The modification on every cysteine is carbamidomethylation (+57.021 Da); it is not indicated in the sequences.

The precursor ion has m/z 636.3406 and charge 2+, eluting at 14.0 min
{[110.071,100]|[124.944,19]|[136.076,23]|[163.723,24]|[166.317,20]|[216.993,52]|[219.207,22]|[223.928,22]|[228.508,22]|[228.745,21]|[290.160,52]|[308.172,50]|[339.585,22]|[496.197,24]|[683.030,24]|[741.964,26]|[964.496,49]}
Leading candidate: GIHPSNVISGYK
Reliability: uncertain, 60%
Annotated peaks: 110.071 imm H | 136.076 imm Y | 290.160 b3-H2O | 308.172 b3 | 964.496 y9

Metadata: Sample source (organism): Anncaliia algerae. The sample: material: purified polar tubes from germinated spores; extract: sequential extract: 2.5% SDS, then 2.5% SDS with 100 mM DTT. Cleaved with trypsin. Mass spectrometer Q Exactive HF, fragmentation HCD.